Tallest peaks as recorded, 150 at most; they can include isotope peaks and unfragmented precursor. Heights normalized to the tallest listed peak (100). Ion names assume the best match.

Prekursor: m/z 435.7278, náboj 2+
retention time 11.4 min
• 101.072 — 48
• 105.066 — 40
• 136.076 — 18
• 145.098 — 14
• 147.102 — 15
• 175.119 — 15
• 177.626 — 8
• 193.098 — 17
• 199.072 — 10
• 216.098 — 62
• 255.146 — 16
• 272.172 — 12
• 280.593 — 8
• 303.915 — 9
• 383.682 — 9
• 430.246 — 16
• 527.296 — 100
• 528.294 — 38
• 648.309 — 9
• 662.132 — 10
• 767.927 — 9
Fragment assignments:
y1+ +R	175.119
y2+ +P	272.172
y4+ +SA	430.246
y5+ +P	527.296
b2+ +SQ	216.098
y2-NH3+	255.146
b2-NH3+	199.072
Imm-Q	101.072
y5+ isotope	528.294
Candidate: SQQPSAPR 90%
Mass error: +6.3 ppm | Explained intensity: 65% | Bonds covered: 5 of 7 | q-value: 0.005 | Order not fixed by the main ion series: S1-Q2, S5-A6

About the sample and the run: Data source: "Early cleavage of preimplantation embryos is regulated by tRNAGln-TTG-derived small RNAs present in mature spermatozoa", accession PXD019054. Material from Sus scrofa domesticus was analysed. Sample conditions: material: mature oocyte lysate; extract: RNA pull-down eluate. The proteins had been digested by trypsin. Analysis was carried out on Q Exactive HF.